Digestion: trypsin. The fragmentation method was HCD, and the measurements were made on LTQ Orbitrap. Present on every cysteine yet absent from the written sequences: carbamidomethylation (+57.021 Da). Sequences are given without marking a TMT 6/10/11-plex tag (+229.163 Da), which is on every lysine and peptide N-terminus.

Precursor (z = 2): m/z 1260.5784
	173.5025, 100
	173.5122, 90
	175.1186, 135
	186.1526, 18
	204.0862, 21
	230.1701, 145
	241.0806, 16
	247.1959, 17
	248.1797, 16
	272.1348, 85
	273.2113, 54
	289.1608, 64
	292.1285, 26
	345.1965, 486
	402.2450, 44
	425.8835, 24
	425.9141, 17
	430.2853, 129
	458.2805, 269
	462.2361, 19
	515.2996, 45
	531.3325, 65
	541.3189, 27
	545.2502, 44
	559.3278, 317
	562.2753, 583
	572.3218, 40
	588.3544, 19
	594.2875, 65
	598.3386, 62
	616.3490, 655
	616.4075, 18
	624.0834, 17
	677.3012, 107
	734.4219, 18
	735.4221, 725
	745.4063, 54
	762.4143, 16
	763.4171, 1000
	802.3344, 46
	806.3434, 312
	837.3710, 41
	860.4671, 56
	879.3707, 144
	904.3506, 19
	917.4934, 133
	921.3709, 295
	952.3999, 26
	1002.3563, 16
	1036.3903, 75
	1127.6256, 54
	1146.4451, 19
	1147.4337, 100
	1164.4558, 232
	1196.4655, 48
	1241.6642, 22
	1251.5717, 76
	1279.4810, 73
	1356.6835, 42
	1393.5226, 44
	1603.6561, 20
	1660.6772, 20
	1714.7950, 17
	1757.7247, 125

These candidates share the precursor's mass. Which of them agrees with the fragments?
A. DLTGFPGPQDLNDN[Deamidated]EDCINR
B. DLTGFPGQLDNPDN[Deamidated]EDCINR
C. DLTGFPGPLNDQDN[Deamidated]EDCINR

Final answer: C, DLTGFPGPLNDQDN[Deamidated]EDCINR. Totals of matched b and y ions: 21 for A, 21 for B and 27 for C.

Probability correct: 99%
Matched peaks:
175.1186,y1
230.1701,whole tag
272.1348,y2-NH3
289.1608,y2
345.1965,b1
402.2450,y3
430.2853,a2
458.2805,b2
531.3325,a3
541.3189,b3-H2O
545.2502,y4-NH3
559.3278,b3
562.2753,y4
588.3544,a4
594.2875,internal PGPLND
598.3386,b4-H2O
616.3490,b4
677.3012,y5
735.4221,a5
745.4063,b5-H2O
763.4171,b5
802.3344,y13 2+
806.3434,y6
860.4671,b6
879.3707,y15 2+
904.3506,y7-NH3
917.4934,b7
921.3709,y7
1036.3903,y8
1127.6256,b9
1146.4451,y9-H2O
1147.4337,y9-NH3
1164.4558,y9
1241.6642,b10
1251.5717,parent-H2O 2+
1279.4810,y10
1356.6835,b11
1393.5226,y11
1603.6561,y13
1660.6772,y14
1714.7950,b14
1757.7247,y15